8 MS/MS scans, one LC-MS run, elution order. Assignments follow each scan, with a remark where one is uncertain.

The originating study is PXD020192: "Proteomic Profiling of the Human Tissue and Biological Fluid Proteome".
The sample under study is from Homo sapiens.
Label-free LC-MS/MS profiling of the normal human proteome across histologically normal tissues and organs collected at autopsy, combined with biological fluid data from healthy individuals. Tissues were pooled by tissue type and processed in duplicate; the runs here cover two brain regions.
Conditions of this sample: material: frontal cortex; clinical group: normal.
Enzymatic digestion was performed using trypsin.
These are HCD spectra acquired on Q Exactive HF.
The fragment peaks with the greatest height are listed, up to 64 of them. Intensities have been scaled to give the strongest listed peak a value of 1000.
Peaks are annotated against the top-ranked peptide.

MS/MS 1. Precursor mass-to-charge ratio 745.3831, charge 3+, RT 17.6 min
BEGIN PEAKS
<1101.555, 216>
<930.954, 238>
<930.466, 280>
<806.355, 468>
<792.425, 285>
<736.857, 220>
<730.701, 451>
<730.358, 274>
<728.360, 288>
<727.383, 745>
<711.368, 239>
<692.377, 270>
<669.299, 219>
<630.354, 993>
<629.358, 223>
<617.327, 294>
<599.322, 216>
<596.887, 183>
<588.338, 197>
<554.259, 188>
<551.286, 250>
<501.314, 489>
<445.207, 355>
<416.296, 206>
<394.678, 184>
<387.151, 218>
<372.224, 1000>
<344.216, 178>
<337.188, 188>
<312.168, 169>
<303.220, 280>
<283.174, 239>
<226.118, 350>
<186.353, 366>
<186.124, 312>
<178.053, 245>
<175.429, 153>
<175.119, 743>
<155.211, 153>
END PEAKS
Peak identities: {"312.168": "b4-H2O", "372.224": "y3", "394.678": "b8-H2O++", "445.207": "b5", "551.286": "y10++", "629.358": "y6", "669.299": "b7", "792.425": "y7", "806.355": "b8", "930.466": "b18++", "1101.555": "y10"}
Best match: GSGKDSHHPARTAHYGSLPQK with an M+3 precursor
Probability: 70%
Next best: -

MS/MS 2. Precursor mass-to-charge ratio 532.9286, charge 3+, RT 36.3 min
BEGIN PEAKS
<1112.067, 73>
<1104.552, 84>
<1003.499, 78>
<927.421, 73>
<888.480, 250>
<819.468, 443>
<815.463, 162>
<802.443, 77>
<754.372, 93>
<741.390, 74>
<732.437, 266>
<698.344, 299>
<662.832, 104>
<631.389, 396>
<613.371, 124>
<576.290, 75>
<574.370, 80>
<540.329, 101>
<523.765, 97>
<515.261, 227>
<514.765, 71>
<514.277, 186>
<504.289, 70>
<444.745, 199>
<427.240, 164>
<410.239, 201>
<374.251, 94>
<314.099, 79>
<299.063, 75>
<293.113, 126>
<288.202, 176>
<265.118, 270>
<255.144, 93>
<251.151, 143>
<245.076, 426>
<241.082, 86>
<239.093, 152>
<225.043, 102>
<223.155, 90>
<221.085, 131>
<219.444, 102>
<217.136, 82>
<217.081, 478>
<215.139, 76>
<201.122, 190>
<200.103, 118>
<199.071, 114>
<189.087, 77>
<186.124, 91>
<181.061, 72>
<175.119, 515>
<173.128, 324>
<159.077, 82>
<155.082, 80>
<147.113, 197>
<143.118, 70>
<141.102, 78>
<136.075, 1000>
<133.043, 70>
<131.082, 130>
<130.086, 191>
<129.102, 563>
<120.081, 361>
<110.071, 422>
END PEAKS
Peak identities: {"129.102": "y1-H2O", "130.086": "y1-NH3", "136.075": "imm. Y", "147.113": "y1", "186.124": "y2-H2O", "265.118": "a2", "293.113": "b2", "444.745": "y8++", "576.290": "y5", "888.480": "y8", "1003.499": "y9", "1104.552": "y10"}
Best match: YESLTDPSKLD(cam)SGK
Probability: 25%
Next best: YESLTDPSK(cam)LDSGK (confidence 10%)
The fragments leave the site open.

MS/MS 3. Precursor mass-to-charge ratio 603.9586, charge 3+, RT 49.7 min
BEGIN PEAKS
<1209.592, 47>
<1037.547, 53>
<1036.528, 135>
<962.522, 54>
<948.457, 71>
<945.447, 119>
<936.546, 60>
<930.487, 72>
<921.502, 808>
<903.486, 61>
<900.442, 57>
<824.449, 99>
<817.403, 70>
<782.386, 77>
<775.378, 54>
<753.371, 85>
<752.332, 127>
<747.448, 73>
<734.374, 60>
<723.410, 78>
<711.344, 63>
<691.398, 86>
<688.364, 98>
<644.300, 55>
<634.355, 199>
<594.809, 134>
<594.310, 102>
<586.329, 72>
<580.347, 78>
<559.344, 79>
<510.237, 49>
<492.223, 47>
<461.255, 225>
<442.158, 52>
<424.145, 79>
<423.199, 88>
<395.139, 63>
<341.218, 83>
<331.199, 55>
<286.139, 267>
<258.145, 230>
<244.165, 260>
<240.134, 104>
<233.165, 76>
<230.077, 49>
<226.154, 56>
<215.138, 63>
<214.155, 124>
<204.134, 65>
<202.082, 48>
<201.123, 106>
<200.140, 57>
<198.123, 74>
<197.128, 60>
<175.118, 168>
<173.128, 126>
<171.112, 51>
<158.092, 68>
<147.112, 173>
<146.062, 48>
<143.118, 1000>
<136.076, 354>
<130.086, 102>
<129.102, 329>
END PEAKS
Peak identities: {"129.102": "y1-H2O", "130.086": "y1-NH3", "136.076": "imm. Y", "147.112": "y1", "204.134": "y2", "423.199": "b4", "492.223": "b5-H2O", "711.344": "y6", "752.332": "b7", "782.386": "y7", "945.447": "y8"}
Best match: HADVSNQLYAC(cam)YAIGK
Probability: 98%
Next best: -
Elemental formula: C79H120N22O25S | Precursor error: +1.3 ppm | Share of listed intensity explained: 19% | Stretches of unproven order: H1-V4, S5-Q7, C11-I14

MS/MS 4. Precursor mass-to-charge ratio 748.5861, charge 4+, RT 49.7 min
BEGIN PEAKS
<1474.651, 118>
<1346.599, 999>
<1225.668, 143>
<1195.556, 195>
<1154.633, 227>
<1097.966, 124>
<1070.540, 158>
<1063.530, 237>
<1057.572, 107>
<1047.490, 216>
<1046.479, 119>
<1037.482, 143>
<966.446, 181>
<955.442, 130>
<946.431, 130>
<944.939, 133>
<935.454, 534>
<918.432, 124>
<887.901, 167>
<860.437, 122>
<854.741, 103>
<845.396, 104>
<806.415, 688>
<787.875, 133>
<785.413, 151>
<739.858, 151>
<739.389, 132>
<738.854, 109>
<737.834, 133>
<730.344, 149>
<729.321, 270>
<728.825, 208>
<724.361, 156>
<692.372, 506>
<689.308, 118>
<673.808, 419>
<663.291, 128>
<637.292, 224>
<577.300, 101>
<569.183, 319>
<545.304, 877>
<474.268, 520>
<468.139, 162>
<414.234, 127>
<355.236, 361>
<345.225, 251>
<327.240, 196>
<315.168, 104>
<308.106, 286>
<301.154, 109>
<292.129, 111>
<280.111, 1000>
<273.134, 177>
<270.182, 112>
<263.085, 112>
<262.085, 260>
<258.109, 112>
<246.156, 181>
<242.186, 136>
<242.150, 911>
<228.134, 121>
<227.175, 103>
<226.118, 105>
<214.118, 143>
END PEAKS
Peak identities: {"246.156": "y2", "280.111": "a2", "308.106": "b2", "345.225": "y3", "468.139": "b3", "474.268": "y4", "545.304": "y5", "692.372": "y6", "806.415": "y7", "860.437": "y14++", "918.432": "y8-NH3", "935.454": "y8"}
Best match: C(cam)FC(cam)MTDDKVDK(cam)TLEQQENFAEVAR
Probability: 20%
Next best: C(cam)FC(cam)MTDDKVDKTLE(cam)QQENFAEVAR (confidence 10%)
The fragments leave the site open.

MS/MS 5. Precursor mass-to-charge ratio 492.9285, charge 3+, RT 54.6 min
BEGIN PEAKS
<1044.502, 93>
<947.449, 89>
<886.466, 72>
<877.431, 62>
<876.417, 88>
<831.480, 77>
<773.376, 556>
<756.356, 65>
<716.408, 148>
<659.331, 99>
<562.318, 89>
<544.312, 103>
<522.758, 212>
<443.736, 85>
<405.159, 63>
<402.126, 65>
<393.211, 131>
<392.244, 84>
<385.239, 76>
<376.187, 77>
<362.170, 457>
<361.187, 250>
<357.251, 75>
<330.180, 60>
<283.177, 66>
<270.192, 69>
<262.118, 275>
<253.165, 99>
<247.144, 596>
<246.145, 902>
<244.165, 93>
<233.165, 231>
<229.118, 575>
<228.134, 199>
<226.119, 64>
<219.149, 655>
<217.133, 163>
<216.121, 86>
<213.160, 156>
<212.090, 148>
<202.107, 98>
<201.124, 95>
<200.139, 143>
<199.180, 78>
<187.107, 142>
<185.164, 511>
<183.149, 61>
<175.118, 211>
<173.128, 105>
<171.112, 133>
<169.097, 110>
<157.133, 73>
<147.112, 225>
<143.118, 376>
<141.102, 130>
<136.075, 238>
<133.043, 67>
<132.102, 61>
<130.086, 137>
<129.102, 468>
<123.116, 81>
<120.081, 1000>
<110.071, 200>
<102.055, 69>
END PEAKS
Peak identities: {"120.081": "imm. F", "129.102": "y1-H2O", "130.086": "y1-NH3", "133.043": "imm. C(cam)", "147.112": "y1", "217.133": "a2", "357.251": "y3", "405.159": "b3", "831.480": "y7"}
Best match: PFC(cam)LQSC(cam)VKPLK
Probability: 35%
Next best: -

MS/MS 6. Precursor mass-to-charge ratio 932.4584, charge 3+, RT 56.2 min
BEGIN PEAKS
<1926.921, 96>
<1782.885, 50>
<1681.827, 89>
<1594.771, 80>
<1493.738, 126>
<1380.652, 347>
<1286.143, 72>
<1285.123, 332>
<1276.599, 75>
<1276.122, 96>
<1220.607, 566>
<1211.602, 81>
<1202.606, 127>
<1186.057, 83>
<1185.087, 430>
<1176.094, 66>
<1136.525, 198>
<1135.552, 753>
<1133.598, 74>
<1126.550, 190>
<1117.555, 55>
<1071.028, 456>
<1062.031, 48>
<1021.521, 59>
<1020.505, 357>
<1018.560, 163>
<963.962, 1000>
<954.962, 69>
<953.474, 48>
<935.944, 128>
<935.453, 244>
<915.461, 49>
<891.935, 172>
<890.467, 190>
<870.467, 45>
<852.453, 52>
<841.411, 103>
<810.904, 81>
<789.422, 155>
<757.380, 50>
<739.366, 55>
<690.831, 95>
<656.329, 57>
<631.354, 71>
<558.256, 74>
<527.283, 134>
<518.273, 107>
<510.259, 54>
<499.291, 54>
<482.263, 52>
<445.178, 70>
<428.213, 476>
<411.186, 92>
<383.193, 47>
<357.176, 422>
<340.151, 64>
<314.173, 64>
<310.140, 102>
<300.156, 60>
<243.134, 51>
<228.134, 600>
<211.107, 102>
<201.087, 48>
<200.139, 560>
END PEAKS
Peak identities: {"200.139": "a2", "201.087": "EA internal", "211.107": "b2-NH3", "228.134": "b2", "243.134": "LE internal", "300.156": "EAV internal", "314.173": "LEA internal", "340.151": "b3-NH3", "357.176": "b3", "411.186": "b4-NH3", "428.213": "b4", "499.291": "a5", "510.259": "b5-NH3", "518.273": "y4", "527.283": "b5", "631.354": "y5", "656.329": "b6", "690.831": "y12++", "739.366": "b7-H2O", "757.380": "b7", "789.422": "y7", "852.453": "b8-H2O", "870.467": "b8", "890.467": "y8", "1018.560": "y9", "1133.598": "y10", "1202.606": "b12", "1220.607": "y11", "1380.652": "y12", "1493.738": "y13"}
Best match: NLEAVETLGSTSVIC(cam)SDKTGTLTQNR with an M+1 precursor
Probability: 90%
Next best: -
Elemental formula: C114H196N34O45S | Share of listed intensity explained: 46% | Stretches of unproven order: N1-L2, G9-S12, G20-T21, T23-R26

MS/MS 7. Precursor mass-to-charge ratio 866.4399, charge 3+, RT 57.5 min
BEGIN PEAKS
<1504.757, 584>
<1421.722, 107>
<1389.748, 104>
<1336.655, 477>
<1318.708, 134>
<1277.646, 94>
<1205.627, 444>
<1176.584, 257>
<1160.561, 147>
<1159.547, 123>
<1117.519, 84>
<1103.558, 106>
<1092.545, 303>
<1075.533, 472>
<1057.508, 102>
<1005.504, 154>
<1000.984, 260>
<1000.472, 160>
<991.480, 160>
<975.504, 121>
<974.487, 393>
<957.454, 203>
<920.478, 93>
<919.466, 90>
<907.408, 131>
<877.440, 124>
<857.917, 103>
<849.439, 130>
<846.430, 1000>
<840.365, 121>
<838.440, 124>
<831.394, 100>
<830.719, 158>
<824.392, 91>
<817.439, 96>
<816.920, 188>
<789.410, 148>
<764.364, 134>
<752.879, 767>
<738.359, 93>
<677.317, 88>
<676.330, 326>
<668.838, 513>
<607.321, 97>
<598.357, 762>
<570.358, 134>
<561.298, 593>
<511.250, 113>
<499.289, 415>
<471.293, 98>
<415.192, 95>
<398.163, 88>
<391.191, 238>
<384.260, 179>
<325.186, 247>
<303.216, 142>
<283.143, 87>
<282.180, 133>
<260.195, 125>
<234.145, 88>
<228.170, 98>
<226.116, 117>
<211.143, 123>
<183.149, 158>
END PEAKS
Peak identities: {"183.149": "PL-CO internal", "211.143": "PL internal", "282.180": "PLA internal", "325.186": "b3-H2O", "384.260": "KGVV internal", "391.191": "y3", "471.293": "a5", "499.289": "b5", "561.298": "y5", "570.358": "a6", "598.357": "b6", "676.330": "y6", "752.879": "b16-H2O++", "789.410": "y7", "831.394": "y16++", "846.430": "y8", "957.454": "y9-NH3", "974.487": "y9", "991.480": "y20-H2O++", "1000.472": "y20++", "1057.508": "y10-H2O", "1075.533": "y10", "1159.547": "y11-NH3", "1176.584": "y11", "1277.646": "y12", "1421.722": "b15", "1504.757": "b16-H2O"}
Best match: VDKGVVPLAGT(-h2o)DGETTTQGLDGLSER
Probability: 15%
Next best: VDKGVVPLAGTD(-h2o)GETTTQGLDGLSER (confidence 10%); VDKGVVPLAGTDGE(-h2o)TTTQGLDGLSER (confidence 10%)
The fragments leave the site open.

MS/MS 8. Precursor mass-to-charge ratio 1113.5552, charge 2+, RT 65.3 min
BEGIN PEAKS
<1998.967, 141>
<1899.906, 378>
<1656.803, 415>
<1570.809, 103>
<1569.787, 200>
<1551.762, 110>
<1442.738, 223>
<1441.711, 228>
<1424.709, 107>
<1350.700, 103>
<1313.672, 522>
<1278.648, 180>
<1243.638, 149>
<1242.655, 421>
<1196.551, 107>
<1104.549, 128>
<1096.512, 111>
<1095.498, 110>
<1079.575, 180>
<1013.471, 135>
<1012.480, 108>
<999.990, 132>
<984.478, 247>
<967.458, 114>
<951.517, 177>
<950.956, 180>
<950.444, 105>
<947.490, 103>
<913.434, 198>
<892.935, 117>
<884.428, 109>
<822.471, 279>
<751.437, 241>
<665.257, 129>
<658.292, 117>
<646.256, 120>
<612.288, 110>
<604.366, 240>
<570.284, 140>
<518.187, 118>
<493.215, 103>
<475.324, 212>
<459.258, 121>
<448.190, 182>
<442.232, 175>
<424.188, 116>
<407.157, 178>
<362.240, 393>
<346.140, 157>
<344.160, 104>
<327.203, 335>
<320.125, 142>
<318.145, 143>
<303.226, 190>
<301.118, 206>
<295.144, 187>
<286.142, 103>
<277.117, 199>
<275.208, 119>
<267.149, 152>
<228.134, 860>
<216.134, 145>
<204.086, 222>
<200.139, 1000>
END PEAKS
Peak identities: {"200.139": "a2", "216.134": "SK internal", "228.134": "b2", "275.208": "y2", "277.117": "FE internal", "327.203": "b3", "362.240": "y3", "442.232": "b4", "475.324": "y4", "570.284": "b5", "604.366": "y5", "751.437": "y6", "822.471": "y7", "884.428": "y15-NH3++", "892.935": "y15++", "913.434": "b8", "950.444": "y16++", "951.517": "y8", "967.458": "b9-NH3", "984.478": "b9", "999.990": "y17++", "1079.575": "y9", "1104.549": "prec-H2O++", "1242.655": "y10", "1313.672": "y11", "1424.709": "y12-NH3", "1441.711": "y12", "1551.762": "y13-H2O", "1569.787": "y13", "1656.803": "y14", "1899.906": "y16", "1998.967": "y17"}
Best match: (cam)-GIVDQSQQAYQEAFEISKK
Probability: 70%
Next best: -